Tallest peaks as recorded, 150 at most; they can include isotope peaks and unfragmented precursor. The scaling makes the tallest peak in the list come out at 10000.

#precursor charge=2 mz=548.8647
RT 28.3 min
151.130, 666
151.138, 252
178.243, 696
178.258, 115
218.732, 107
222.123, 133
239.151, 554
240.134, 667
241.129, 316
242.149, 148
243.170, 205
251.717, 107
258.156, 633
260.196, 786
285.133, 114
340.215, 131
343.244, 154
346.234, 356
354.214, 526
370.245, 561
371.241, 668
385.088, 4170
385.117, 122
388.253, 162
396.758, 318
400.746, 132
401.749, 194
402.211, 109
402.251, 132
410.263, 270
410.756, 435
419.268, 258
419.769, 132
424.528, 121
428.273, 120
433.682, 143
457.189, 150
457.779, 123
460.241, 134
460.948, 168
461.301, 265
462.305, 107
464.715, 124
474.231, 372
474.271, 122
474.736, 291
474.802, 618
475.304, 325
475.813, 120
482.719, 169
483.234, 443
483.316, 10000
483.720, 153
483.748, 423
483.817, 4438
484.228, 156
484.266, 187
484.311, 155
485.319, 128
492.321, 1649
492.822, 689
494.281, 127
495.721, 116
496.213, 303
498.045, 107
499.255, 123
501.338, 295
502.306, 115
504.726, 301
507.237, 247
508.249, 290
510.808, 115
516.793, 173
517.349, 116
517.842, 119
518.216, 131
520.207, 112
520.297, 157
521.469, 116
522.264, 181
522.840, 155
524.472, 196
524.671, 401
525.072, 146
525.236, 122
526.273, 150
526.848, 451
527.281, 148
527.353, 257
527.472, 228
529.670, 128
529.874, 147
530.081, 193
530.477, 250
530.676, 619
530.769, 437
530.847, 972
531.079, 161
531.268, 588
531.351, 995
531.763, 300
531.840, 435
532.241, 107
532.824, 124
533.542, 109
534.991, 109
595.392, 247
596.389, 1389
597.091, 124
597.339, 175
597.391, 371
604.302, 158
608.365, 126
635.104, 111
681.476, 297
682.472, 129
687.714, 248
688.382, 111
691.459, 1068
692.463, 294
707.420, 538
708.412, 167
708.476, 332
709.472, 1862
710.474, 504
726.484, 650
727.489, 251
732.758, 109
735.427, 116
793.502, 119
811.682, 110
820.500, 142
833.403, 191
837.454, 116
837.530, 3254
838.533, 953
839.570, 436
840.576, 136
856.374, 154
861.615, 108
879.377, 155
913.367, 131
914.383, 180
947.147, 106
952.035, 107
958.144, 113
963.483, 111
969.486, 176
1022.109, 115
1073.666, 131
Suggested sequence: TRIPKIQKL
Confidence in the match: confident, 99%
Alternatives: nothing close
Modified residues: none; Backbone bonds with an ion: 6 of 8; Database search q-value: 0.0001; Precursor neutral mass: 1095.715 Da
Ion assignments:
241.129	b2-NH3
242.149	internal IQ
243.170	y2-NH3
258.156	b2
260.196	y2
343.244	a3
346.234	b6-H2O(2+)
354.214	b3-NH3
370.245	y3-H2O
371.241	b3
388.253	y3
410.263	b7-H2O(2+)
410.756	b7-NH3(2+)
419.268	b7(2+)
419.769	b7(2+) 13C
474.802	b8-NH3(2+)
475.304	b8-NH3(2+) 13C
483.316	b8(2+)
483.817	b8(2+) 13C
484.311	y4-NH3
501.338	y4
595.392	internal PKIQK
596.389	b5
597.391	b5 13C
681.476	a6
691.459	b6-H2O
692.463	b6-H2O 13C
709.472	b6
710.474	b6 13C
726.484	y6
727.489	y6 13C
820.500	b7-NH3
837.530	b7
838.533	b7 13C
839.570	y7
840.576	y7 13C

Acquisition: The sample analysed here came from Homo sapiens. Recorded for this sample: material: CD34-enriched hematopoietic progenitor cells from mobilized blood; clinical group: benign (no hematological malignancy); extract: HLA class I peptides (W6/32 immunoaffinity); method: nano-LC-MS/MS, Orbitrap Fusion Lumos, CID, positive. The peptides were measured without protease digestion. These are CID spectra.